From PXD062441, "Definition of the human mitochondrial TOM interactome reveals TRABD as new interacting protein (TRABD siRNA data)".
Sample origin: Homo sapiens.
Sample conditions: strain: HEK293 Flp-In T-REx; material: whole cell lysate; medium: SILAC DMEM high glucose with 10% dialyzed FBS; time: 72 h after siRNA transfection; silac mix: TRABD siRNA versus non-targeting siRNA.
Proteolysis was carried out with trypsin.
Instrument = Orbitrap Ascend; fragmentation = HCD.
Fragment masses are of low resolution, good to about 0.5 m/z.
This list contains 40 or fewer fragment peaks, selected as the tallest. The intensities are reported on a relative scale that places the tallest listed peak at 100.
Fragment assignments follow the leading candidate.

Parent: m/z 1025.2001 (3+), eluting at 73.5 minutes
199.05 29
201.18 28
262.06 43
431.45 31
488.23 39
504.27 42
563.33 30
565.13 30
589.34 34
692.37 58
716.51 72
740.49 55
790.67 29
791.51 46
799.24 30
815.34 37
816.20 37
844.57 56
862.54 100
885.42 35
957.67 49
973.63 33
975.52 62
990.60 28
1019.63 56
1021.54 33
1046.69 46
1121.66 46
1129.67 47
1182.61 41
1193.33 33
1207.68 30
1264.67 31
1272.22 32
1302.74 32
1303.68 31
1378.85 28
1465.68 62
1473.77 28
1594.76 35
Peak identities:
ion	m/z
b2	199.05
y2	262.06
b9^2+	488.23
y4	504.27
b5	563.33
b6	692.37
y6	716.51
b14^2+	740.49
b7	791.51
y7	844.57
b8	862.54
y8	957.67
b9	975.52
p-H2O^3+	1019.63
b10	1046.69
b11-H2O	1129.67
y10	1207.68
y11	1264.67
y12	1378.85
y13	1465.68
y14	1594.76
Candidate: VVH(+57.02)AVEVALATFNAESNGSYLQLVEISR - 50% or (+57.02)-VVHAVEVALATFNAESNGSYLQLVEISR - 20%
The peaks do not settle the modification site.